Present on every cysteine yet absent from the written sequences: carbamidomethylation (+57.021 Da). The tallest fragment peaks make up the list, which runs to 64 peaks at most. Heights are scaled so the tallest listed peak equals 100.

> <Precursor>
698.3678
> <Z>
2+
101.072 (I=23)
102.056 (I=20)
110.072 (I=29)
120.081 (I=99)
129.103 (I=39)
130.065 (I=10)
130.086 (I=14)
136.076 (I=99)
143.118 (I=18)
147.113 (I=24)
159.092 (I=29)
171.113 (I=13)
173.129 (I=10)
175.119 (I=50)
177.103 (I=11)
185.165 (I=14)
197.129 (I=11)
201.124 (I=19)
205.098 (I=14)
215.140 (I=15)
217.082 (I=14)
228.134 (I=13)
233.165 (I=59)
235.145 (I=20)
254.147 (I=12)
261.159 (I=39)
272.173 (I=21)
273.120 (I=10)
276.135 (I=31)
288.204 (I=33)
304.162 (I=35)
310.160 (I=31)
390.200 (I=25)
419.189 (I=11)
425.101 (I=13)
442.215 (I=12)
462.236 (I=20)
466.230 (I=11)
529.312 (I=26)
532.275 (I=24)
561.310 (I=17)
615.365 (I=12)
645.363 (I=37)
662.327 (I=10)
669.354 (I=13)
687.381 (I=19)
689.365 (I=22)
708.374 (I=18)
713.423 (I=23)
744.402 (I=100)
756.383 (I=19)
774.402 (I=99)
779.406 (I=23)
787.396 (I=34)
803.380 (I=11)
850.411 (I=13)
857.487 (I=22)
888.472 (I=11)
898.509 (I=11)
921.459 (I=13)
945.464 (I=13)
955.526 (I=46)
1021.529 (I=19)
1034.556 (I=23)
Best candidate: GFAVELAGQYVNK [0.99]
Mods: none; Chemical formula: C64H98N16O19; Calculated monoisotopic mass: 1394.7194 Da; Error: +1.2 ppm; Intensity explained: 32%; Cleavages seen: 7 of 12; Source protein: Uncharacterized protein (Tb10.6k15.2510, Q38AG1); Organism: Trypanosoma brucei; Residues whose order the peaks leave open: G1-F2, E5-L6, G8-V11
Peak assignments: 101.072 Imm-Q, 102.056 Imm-E, 120.081 Imm-F, 129.103 y1-H2O, 130.086 y1-NH3, 136.076 Imm-Y, 147.113 y1, 177.103 a2, 205.098 b2, 261.159 y2, 276.135 b3, 390.200 y7++, 689.365 p-H2O++, 708.374 y6, 779.406 y7, 1021.529 y9

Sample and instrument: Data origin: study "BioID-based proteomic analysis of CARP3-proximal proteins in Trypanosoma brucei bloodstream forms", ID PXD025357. In terms of species, the sample is from Trypanosoma brucei. Experimental condition: material: cells; time: bloodstream form. The peptides come from proteins digested with trypsin. The mass spectrometer used for acquisition was Q Exactive. Fragment m/z values are singly charged equivalents where a charge could be assigned, and as recorded otherwise.